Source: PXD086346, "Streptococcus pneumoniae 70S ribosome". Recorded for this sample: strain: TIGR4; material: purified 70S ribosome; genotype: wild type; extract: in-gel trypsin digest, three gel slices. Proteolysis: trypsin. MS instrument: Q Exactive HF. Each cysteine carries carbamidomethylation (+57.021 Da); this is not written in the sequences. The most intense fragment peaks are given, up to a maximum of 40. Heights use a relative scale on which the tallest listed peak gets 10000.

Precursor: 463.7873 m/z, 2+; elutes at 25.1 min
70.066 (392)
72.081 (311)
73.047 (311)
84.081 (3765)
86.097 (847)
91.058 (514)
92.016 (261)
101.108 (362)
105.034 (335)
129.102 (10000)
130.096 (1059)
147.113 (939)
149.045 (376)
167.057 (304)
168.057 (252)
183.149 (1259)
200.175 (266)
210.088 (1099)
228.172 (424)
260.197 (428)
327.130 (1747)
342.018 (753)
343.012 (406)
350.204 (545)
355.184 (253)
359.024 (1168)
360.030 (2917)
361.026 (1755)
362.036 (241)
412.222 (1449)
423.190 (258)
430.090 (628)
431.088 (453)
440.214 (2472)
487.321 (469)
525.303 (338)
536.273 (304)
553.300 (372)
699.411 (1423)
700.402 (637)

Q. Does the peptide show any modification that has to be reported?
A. No modifications to list.

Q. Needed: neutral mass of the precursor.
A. 925.560 Da [(m/z − 1.00728) × 2].

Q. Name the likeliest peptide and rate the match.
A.
  KVPDNLIK - 95%

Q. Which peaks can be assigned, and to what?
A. imm P 70.07, imm V 72.08, imm K-NH3 84.08, imm L/I 86.10, a1 101.11, y1-H2O 129.10, y1 147.11, a2 200.18, b2 228.17, y2 260.20, y6++ 350.20, y4 487.32, b5-H2O 536.27, y6 699.41

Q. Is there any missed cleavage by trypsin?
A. Number missed: 1, directly after K1.

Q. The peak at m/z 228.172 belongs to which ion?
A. The peak at m/z 228.172 comes from b2, that is, the first 2 residues (KV), charge 1+.